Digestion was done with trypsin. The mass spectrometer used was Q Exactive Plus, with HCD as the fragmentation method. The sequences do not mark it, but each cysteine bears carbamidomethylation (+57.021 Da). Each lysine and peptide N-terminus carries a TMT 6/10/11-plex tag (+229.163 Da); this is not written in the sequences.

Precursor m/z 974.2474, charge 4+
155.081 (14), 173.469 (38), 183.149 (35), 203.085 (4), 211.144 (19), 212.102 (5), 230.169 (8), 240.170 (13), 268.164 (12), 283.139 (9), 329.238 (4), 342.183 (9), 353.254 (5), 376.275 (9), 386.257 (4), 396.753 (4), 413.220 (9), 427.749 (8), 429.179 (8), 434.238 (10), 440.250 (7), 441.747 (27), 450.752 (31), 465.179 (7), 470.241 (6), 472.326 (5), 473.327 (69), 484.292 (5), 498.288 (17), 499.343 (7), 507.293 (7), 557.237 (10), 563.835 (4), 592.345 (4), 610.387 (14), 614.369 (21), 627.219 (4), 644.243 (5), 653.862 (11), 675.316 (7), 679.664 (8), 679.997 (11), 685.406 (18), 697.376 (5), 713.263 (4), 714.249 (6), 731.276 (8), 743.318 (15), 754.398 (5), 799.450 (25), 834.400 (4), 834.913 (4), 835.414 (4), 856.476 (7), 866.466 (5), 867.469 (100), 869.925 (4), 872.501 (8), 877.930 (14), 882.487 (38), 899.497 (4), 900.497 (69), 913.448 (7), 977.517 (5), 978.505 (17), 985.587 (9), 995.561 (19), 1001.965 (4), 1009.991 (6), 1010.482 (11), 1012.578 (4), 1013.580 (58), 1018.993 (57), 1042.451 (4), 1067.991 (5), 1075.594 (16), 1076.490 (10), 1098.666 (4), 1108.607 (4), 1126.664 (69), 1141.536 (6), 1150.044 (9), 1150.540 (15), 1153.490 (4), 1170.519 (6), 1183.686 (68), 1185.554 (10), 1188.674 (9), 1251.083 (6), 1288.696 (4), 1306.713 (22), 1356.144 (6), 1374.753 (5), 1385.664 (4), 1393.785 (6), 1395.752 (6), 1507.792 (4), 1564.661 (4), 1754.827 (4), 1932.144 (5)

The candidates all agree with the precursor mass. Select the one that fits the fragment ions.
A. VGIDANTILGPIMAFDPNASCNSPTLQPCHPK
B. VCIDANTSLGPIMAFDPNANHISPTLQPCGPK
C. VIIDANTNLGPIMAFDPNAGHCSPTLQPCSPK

Chosen: A (VGIDANTILGPIMAFDPNASCNSPTLQPCHPK). b and y ions that find a matching peak: 29 for A, 3 for B and 5 for C.

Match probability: 0.99
Annotated peaks: y1 (376.28), y2 (473.33), y3 (610.39), y5 (867.47), y5^2+ (434.24), y7 (1108.61), y9 (1306.71), y9^2+ (653.86), y10^2+ (697.38), y11 (1507.79), y11^2+ (754.40), y13^2+ (877.93), y14^2+ (913.45), y16^2+ (1018.99), y16^3+ (679.66), y18^2+ (1150.04), y19^2+ (1185.55), y20^2+ (1251.08), y22^2+ (1356.14), b1 (329.24), b2 (386.26), b3 (499.34), b4 (614.37), b5 (685.41), b6 (799.45), b7 (900.50), b8 (1013.58), b9 (1126.66), b10 (1183.69), y6-17 (978.51), y9-18 (1288.70), y16-18^2+ (1009.99), y16-17^2+ (1010.48), y17-17^2+ (1067.99), y18-17^2+ (1141.54), b7-18 (882.49), b8-18 (995.56), a7 (872.50), a8 (985.59), a9 (1098.67), int. GP (155.08), int. PI-28 (183.15), int. MA (203.09), int. PI (211.14), int. PN (212.10), int. LGP (268.16), int. PNA (283.14), int. PIM (342.18), int. PIMA (413.22), int. PTLQ (440.25), int. MAFD (465.18), int. PNASCN (644.24), int. PIMAFD (675.32), intact tag (230.17), y16^3+ isotope (680.00), y18^2+ isotope (1150.54)